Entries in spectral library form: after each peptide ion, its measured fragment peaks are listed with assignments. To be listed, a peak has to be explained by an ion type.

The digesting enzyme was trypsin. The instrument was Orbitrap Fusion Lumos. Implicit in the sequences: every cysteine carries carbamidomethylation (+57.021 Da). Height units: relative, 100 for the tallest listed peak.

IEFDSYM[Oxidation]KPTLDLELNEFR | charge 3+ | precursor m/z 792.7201
175.119;7 "y1"
215.139;42 "a2"
223.108;3 "int. SY-CO"
243.134;29 "b2"
251.103;3 "int. SY"
263.103;9 "int. FD"
276.138;13 "int. M[Oxidation]K"
305.161;3 "y2-NH3"
311.107;5 "int. YM[Oxidation]"
322.189;18 "y2"
332.125;4 "int. FDS-H2O"
348.121;7 "int. DSY-H2O"
350.135;8 "int. FDS"
358.164;3 "int. DLE"
366.131;4 "int. DSY"
398.138;3 "int. SYM[Oxidation]"
427.219;7 "int. PTLD"
451.231;4 "y3"
548.248;3 "y4-NH3"
565.275;14 "y4"
669.345;4 "int. PTLDLE"
678.359;31 "y5"
789.394;3 "y6-H2O"
807.402;28 "y6"
920.485;46 "y7"
1018.492;4 "y8-NH3"
1035.516;38 "y8"
1130.591;3 "y9-H2O"
1148.596;16 "y9"
1249.646;18 "y10"
1328.680;15 "y11-H2O"
1346.701;94 "y11"
1347.693;100 "y11 13C"
1474.792;31 "y12"
1557.836;10 "y13-CH4SO"
1807.917;6 "y15-CH4SO"
Estimated confidence: 0.99

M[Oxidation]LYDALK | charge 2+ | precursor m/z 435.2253
104.053;13 "imm. M"
129.102;74 "y1-H2O"
130.086;59 "y1-NH3"
136.076;65 "imm. Y"
147.112;100 "y1"
197.128;9 "b2-CH4SO"
233.132;71 "a2"
260.197;34 "y2"
261.126;10 "b2"
331.235;63 "y3"
350.134;55 "int. YDA"
360.192;8 "b3-CH4SO"
392.182;12 "int. LYD"
428.251;11 "y4-H2O"
446.262;45 "y4"
463.219;10 "int. LYDA"
475.223;13 "b4-CH4SO"
546.257;45 "b5-CH4SO"
609.326;80 "y5"
659.343;14 "b6-CH4SO"
722.405;24 "y6"
Estimated confidence: 0.99

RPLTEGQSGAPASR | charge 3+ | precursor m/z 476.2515
129.066;5 "int. GA"
145.061;3 "int. SG"
158.092;5 "y1-NH3"
175.119;39 "y1"
186.087;4 "int. GQ"
254.160;4 "b2"
262.150;6 "y2"
273.121;3 "int. GQS"
327.682;5 "b6²⁺"
333.186;7 "y3"
367.246;5 "b3"
412.230;3 "y4-H2O"
413.216;7 "y4-NH3"
430.240;100 "y4"
435.232;3 "b8²⁺"
450.282;4 "b4-H2O"
468.293;10 "b4"
501.277;8 "y5"
558.297;29 "y6"
569.341;6 "a5"
597.334;21 "b5"
626.364;3 "a6"
645.330;38 "y7"
654.358;23 "b6"
754.415;6 "a7"
782.411;15 "b7"
851.429;7 "b8-H2O"
909.439;4 "b9-NH3"
926.464;9 "b9"
997.520;3 "b10"
Estimated confidence: 0.99

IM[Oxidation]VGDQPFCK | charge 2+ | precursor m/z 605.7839
120.081;16 "imm. F"
129.102;31 "y1-H2O"
130.087;12 "y1-NH3"
147.113;23 "y1"
197.129;15 "b2-CH4SO"
261.127;38 "b2"
301.116;7 "int. GDQ"
307.144;41 "y2"
405.161;15 "int. PFC"
454.214;7 "y3"
551.266;99 "y4"
573.785;8 "p-CH4SO²⁺"
662.299;37 "y5-NH3"
679.323;20 "y5"
794.356;12 "y6"
851.374;81 "y7"
933.422;7 "y8-NH3"
950.438;100 "y8"
1033.481;18 "y9-CH4SO"
1097.474;14 "y9"
Estimated confidence: 0.99